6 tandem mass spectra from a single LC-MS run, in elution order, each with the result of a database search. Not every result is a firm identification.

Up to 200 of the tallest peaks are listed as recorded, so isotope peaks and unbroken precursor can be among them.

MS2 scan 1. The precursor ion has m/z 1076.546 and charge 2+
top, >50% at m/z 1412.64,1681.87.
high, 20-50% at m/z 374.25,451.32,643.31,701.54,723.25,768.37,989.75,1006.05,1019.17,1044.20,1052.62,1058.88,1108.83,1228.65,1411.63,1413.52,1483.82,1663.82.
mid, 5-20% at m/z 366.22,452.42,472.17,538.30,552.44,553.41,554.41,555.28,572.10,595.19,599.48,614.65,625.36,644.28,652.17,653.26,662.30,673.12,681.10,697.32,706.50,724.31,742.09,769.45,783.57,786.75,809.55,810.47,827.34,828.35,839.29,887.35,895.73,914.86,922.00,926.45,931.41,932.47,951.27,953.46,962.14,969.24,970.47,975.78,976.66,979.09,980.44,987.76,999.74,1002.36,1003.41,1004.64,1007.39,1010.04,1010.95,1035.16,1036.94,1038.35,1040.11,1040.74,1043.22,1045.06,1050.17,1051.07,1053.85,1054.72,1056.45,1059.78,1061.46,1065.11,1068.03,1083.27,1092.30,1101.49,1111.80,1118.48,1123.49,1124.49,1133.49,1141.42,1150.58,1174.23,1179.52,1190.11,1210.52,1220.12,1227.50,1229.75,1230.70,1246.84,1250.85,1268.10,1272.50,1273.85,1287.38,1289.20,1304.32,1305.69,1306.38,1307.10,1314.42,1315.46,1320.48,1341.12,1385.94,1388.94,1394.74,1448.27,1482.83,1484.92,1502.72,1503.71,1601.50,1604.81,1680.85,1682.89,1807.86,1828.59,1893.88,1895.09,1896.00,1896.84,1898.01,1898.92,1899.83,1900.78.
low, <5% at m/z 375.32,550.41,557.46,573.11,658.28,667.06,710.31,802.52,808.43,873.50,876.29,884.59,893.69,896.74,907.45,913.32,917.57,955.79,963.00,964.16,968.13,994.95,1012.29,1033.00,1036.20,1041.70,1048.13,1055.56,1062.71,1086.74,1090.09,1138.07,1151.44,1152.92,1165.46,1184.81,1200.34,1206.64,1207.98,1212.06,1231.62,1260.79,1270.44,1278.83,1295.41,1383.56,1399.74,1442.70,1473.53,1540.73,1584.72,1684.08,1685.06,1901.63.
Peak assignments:
451.32  y(1) +K(+304.21)
552.44  y(2) +T
768.37  y(4) +SE
931.41  y(5) +Y
1002.36  y(6) +A
1227.50  y(8) +PQ
1411.63  y(10) +PS
706.50  y(10)^2
1482.83  y(11) +A
742.09  y(11)^2
1680.85  y(13) +PT
472.17  b(1) +(+304.21)-S(+79.97)
1150.58  b(8)
1210.52  y(8)-17
1663.82  y(13)-17
652.17  b(3)-18
643.31  b(4)-98
723.25  b(4)-18
827.34  b(6)-98
907.45  b(6)-18
1052.62  b(8)-98
1133.49  b(8)-17
1123.49  b(9)-98
1502.72  b(12)-98
452.42  y(1) iso1
644.28  b(4)-98 iso1
724.31  b(4)-18 iso1
1151.44  b(8) iso1
Sequence: (+304.21)-S(+79.97)PTAPSPQAYSETK(+304.21) (prob. 99%)

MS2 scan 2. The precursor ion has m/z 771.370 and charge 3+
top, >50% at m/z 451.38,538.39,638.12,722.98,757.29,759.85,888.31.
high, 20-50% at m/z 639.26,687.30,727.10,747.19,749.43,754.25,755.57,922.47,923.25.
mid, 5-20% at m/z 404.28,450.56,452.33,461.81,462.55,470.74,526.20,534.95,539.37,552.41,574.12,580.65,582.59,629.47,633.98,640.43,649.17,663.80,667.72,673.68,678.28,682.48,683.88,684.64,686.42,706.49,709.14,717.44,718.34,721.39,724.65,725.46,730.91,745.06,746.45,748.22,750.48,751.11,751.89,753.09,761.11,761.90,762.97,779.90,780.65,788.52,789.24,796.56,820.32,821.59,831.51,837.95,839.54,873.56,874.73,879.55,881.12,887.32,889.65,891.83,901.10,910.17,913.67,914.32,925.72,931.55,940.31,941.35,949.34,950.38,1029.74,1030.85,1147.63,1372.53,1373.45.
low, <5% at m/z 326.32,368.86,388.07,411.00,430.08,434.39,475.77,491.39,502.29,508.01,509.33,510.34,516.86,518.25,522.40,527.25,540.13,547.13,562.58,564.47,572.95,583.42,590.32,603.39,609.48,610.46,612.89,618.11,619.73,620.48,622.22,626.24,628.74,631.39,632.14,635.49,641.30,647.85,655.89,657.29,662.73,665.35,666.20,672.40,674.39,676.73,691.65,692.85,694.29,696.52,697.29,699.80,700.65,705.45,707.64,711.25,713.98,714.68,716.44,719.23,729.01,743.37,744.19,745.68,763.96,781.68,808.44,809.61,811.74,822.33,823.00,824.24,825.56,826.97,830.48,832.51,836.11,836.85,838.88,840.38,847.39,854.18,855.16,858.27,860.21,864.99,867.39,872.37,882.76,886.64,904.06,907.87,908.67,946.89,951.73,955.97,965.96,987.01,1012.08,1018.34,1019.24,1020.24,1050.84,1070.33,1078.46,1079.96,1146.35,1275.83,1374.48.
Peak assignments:
451.38  y(1) +K(+304.21)
538.39  y(2) +S
754.25  y(4) +DT
940.31  y(5) +W
682.48  y(8)^2 +S(+79.97)QQ
747.19  y(9)^2 +E
404.28  b(1) +(+304.21)-V
749.43  b(4) +SEE
820.32  b(5) +A
949.34  b(6) +E
1372.53  b(9) +S(+79.97)QQ
779.90  b(10)^2 +W
888.31  b(12)^2 +DT
574.12  b(8)-98^2
638.12  b(9)-98^2
730.91  b(10)-98^2
788.52  b(11)-98^2
721.39  a(4)
922.47  y(5)-18 or b(13)-18^2
452.33  y(1) iso1
539.37  y(2) iso1
750.48  b(4) iso1
941.35  y(5) iso1
950.38  b(6) iso1
1373.45  b(9) iso1
Sequence: (+304.21)-VSEEAES(+79.97)QQWDTSK(+304.21) (prob. 99%)

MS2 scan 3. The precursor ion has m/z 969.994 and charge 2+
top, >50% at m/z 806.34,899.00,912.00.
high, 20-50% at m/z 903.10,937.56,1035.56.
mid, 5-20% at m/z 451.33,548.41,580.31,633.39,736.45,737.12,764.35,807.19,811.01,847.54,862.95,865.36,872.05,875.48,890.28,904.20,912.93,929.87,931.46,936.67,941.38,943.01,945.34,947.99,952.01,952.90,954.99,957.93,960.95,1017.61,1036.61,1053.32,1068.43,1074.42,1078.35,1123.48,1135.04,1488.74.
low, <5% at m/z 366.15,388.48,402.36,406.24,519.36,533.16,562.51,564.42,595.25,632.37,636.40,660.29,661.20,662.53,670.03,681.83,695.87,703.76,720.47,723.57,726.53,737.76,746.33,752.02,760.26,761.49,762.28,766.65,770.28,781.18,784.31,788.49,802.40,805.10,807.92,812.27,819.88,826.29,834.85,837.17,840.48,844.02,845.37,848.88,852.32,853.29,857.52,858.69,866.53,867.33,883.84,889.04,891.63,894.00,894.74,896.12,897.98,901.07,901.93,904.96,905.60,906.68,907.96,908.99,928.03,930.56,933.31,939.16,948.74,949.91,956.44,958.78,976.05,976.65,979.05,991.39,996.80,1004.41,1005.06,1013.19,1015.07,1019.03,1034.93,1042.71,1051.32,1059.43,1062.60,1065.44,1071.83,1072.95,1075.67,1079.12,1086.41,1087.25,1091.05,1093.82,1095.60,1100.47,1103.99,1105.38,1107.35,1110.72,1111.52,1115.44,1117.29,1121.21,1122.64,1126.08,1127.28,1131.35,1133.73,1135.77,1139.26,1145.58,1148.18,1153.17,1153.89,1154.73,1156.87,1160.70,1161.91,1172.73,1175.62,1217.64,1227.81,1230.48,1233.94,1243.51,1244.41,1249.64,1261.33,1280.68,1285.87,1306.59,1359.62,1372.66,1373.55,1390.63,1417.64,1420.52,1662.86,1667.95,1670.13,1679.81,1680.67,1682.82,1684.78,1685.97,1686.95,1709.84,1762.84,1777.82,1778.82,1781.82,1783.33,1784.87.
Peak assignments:
451.33  y(1) +K(+304.21)
580.31  y(2) +E
806.34  y(4) +PE
1074.42  y(6) +TS(+79.97)
1306.59  y(8) +MT
1420.52  y(9) +N
406.24  b(1) +(+304.21)-T
519.36  b(2) +L
633.39  b(3) +N
764.35  b(4) +M
865.36  b(5) +T
1230.48  b(8) +TS(+79.97)P
1359.62  b(9) +E
1488.74  b(10) +E
875.48  y(5)-98
746.33  b(4)-18
1035.56  b(7)-98
1115.44  b(7)-18
1390.63  b(10)-98
736.45  a(4)
960.95  precursor-18^2
807.19  y(4) iso1
866.53  b(5) iso1
1036.61  b(7)-98 iso1
Sequence: (+304.21)-TLNMTTS(+79.97)PEEK(+304.21) (prob. 90%) or (+304.21)-TLNMTT(+79.97)SPEEK(+304.21) (prob. 5%)
Same sequence; the site is what is uncertain.

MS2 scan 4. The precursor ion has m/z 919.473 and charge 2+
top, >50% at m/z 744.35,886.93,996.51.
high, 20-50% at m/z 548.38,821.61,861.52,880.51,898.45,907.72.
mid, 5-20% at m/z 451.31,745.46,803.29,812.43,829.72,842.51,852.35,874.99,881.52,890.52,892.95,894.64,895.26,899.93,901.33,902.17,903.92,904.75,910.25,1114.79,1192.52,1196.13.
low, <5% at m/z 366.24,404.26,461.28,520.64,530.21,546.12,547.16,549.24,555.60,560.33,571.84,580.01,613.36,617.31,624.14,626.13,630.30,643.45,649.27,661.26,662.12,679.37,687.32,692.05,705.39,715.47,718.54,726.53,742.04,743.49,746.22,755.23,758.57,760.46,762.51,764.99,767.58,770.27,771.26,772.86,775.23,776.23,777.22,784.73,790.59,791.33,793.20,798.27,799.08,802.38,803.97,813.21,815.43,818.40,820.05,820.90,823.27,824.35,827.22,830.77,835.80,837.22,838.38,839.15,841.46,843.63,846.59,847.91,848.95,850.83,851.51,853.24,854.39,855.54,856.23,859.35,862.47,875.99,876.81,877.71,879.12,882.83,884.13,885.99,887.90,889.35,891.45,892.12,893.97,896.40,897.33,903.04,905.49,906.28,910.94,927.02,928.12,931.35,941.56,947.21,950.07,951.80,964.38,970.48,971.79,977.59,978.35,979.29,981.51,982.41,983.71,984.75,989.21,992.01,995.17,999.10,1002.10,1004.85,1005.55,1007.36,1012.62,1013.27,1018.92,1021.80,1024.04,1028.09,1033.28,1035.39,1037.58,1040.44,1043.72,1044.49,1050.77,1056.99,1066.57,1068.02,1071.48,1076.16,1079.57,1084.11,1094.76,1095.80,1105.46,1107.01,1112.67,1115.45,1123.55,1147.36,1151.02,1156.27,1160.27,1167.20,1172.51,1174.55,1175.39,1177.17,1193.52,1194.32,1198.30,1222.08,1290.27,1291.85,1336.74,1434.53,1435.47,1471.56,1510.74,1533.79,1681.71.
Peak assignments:
451.31  y(1) +K(+304.21)
548.38  y(2) +P
715.47  y(3) +S(+79.97)
802.38  y(4) +S
996.51  y(6) +PP
404.26  b(1) +(+304.21)-V
461.28  b(2) +G
842.51  b(5) +S(+79.97)LT
1123.55  b(8) +PPS
617.31  y(3)-98
898.45  y(6)-98
1079.57  y(7)-18
1336.74  y(10)-98
643.45  b(4)-98
744.35  b(5)-98
824.35  b(5)-18
841.46  b(6)-98
1192.52  b(9)-98
745.46  b(5)-98 iso1
843.63  b(5) iso1
Sequence: (+304.21)-VGS(+79.97)LTPPSS(+79.97)PK(+304.21) (prob. 60%) or (+304.21)-VGSLT(+79.97)PPSS(+79.97)PK(+304.21) (prob. 35%)
Same sequence; the site is what is uncertain.

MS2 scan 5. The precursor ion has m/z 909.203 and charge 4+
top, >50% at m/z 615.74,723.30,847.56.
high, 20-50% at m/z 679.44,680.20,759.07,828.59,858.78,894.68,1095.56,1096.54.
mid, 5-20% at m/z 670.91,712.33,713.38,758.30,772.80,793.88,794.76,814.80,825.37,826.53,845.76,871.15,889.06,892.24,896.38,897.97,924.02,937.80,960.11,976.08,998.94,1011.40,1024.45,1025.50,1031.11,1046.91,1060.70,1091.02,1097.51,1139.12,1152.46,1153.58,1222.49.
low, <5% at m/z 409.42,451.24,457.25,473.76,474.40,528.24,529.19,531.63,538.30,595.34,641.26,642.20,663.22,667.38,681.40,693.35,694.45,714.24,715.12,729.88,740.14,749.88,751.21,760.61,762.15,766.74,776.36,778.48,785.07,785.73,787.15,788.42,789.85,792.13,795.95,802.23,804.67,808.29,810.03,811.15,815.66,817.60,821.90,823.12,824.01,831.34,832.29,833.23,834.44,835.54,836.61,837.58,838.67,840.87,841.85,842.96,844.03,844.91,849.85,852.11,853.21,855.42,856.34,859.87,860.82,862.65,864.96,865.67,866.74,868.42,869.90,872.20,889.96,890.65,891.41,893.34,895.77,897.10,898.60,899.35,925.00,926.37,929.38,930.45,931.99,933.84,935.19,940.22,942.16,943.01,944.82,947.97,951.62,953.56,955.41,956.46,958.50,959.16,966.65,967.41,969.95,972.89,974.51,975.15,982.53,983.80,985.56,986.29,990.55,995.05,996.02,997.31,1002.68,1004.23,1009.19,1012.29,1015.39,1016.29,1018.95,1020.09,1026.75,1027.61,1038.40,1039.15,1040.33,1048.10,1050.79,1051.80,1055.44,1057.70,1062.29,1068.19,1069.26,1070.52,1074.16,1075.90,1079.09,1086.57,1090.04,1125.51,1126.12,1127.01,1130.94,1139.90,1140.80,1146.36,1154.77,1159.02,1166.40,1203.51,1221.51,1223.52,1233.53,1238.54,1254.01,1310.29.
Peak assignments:
451.24  y(1) +K(+304.21)
615.74  y(8)^2
679.44  y(9)^2 +Q
723.30  y(10)^2 +S
758.30  y(11)^2 +A
793.88  y(12)^2 +A
847.56  y(22)^3
457.25  b(4)
528.24  b(5) +A
641.26  b(6) +L
712.33  b(7) +A
825.37  b(8) +L
953.56  b(9) +Q
1152.46  b(12) +AAG
960.11  b(20)^2
845.76  b(19)-98^2
1011.40  b(22)-98^2
1046.91  b(23)-98^2
858.78  b(18)^2 or y(13)^2
894.68  b(19)^2 or y(24)^3
1024.45  b(10) or b(21)^2
1095.56  b(11) or b(23)^2
642.20  b(6) iso1
713.38  b(7) iso1
1153.58  b(12) iso1
Sequence: (+42.01)-ADEVALALQAAGS(+79.97)PSAAAAMEAASQPADEPLRK(+304.21) (prob. 90%) or (+42.01)-ADEVALALQAAGSPS(+79.97)AAAAMEAASQPADEPLRK(+304.21) (prob. 10%)
Same sequence; the site is what is uncertain.

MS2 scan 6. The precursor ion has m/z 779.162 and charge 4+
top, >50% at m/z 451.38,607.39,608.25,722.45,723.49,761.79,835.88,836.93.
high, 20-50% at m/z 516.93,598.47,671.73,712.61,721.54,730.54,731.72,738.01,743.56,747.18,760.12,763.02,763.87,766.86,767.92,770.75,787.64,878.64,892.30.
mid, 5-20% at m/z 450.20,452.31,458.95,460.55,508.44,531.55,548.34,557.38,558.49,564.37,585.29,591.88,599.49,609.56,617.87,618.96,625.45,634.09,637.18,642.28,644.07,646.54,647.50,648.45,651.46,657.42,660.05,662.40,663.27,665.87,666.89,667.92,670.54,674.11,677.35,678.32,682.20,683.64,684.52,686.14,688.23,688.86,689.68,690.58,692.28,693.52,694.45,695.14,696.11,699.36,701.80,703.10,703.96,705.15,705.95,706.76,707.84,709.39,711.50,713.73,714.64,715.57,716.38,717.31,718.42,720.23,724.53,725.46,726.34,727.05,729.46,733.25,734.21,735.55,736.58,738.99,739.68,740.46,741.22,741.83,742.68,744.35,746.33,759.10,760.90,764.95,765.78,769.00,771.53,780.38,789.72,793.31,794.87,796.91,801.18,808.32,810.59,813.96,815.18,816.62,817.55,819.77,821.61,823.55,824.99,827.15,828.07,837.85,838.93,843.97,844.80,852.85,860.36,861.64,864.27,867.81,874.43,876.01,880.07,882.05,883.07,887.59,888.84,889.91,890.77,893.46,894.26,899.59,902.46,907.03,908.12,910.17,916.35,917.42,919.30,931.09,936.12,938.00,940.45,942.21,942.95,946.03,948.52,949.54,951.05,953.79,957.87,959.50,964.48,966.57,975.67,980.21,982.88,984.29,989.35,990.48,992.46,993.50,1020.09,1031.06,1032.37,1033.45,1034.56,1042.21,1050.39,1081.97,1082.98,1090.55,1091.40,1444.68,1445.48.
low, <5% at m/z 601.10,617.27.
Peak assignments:
451.38  y(1) +K(+304.21)
598.47  y(2) +F
712.61  y(3) +N
916.35  y(5) +GM(+15.99)
607.39  y(8)^2 +PTV
671.73  y(9)^2 +Q
835.88  y(12)^2 +QVT
892.30  y(13)^2 +L
531.55  b(2) +(+304.21)-LL
646.54  b(3) +D
836.93  b(12)^2
738.01  b(11)-98^2
452.31  y(1) iso1
713.73  y(3) iso1
917.42  y(5) iso1
Sequence: (+304.21)-LLDFGS(+79.97)LSNLQVTQPTVGM(+15.99)NFK(+304.21) (prob. 65%) or (+304.21)-LLDFGSLS(+79.97)NLQVTQPTVGM(+15.99)NFK(+304.21) (prob. 30%)
Same sequence; the site is what is uncertain.

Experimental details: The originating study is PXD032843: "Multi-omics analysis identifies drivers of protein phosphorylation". In terms of species, the sample is from Mus musculus. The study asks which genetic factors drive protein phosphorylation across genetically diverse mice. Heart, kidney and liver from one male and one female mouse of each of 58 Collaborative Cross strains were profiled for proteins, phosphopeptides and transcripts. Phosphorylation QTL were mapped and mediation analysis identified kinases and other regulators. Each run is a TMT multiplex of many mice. Sample details: strain: Collaborative Cross strains (mixed in multiplex); material: kidney; treatment: fasted 6 hours; extract: Fe-NTA phosphopeptide enrichment; multiplexed samples: male and female mice of 58 Collaborative Cross strains plus pooled reference. Protease for the digest: Lys-C. MS2 fragmentation method: CID. MS2 resolution: low (0.5 m/z tolerance).